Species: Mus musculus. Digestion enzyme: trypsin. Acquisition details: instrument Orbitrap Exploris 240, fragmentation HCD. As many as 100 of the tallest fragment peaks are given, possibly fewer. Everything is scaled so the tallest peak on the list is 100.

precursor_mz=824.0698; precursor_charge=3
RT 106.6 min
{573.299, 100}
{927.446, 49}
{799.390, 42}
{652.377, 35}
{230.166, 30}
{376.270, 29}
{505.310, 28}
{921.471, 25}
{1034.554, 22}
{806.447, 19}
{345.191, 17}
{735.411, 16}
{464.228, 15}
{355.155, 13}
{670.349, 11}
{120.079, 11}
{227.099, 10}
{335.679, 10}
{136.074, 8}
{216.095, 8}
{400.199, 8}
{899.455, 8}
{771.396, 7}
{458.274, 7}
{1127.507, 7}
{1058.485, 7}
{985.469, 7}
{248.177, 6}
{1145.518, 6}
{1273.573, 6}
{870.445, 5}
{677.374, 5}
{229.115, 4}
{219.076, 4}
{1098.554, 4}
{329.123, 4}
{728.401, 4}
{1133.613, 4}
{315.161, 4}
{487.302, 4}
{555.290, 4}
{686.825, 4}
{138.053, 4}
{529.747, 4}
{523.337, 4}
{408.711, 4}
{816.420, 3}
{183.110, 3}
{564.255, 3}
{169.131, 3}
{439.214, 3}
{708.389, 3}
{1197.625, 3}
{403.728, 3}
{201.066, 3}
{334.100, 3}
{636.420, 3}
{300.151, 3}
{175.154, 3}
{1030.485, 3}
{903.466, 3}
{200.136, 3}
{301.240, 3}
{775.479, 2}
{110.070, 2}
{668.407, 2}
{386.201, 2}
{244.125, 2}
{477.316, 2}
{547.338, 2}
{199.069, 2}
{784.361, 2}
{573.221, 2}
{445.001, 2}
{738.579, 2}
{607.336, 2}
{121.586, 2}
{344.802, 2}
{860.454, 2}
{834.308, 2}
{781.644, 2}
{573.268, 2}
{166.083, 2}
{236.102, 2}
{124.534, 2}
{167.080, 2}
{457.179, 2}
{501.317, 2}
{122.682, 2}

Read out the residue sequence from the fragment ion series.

The precursor has m/z 824.0698 and charge 3+, which gives a neutral mass of 2469.188 Da.

y series, reading in from the C-terminus, initial value water plus a proton (19.018):
y1 376.270: +357.252 = K(+229.16)
y2 505.310: +129.040 = E
y3 652.377: +147.067 = F
y5 870.445: +218.068 = possibly A + M(+15.99), or M + S (order not shown)
y6 985.469: +115.024 = D
y7 1098.554: +113.085 = L/I
y8 1197.625: +99.071 = V
From the final y ion to the full peptide (MH+): 1272.57 = a stretch that the mass alone does not identify

b series, N-terminal residue first, counted from a proton (1.007):
b1 345.191: +344.184 = perhaps D, after taking off the terminal +229.16
b2 458.274: +113.083 = L/I
b3 573.299: +115.025 = D
b4 670.349: +97.050 = P
b5 799.390: +129.041 = E
b6 927.446: +128.056 = Q
b7 1058.485: +131.039 = M
b8 1145.518: +87.033 = S
b9 1273.573: +128.055 = Q

Sequence with mass gaps: <344.184>LDPEQMSQVLD<218.068>FEK(tmt). Read L as L or I.

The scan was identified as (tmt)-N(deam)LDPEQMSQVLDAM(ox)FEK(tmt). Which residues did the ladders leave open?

344.184: (tmt)-N(deam), 344.190 by calculation
218.068: AM(ox), 218.073 by calculation
Peptide mass: 2469.217 Da (calculated).

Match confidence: 0.99
Assigned peaks: 376.270 -> y1 | 505.310 -> y2 | 652.377 -> y3 | 870.445 -> y5 | 985.469 -> y6 | 1098.554 -> y7 | 1197.625 -> y8 | 345.191 -> b1 | 458.274 -> b2 | 573.299 -> b3 | 670.349 -> b4 | 799.390 -> b5 | 927.446 -> b6 | 1058.485 -> b7 | 1145.518 -> b8 | 1273.573 -> b9 | 487.302 -> y2-H2O | 735.411 -> y4-CH4SO | 806.447 -> y5-CH4SO | 921.471 -> y6-CH4SO | 1034.554 -> y7-CH4SO | 555.290 -> b3-H2O | 1127.507 -> b8-H2O | 771.396 -> a5 | 899.455 -> a6 | 1030.485 -> a7 | 201.066 -> internal MS-H2O | 216.095 -> internal SQ | 219.076 -> internal MS | 227.099 -> internal PE | 229.115 -> internal LD | 300.151 -> internal LDA | 315.161 -> internal SQV | 334.100 -> internal DAM(ox) | 355.155 -> internal PEQ | 573.221 -> internal PEQMS | 120.079 -> imm. F | 230.166 -> tag ion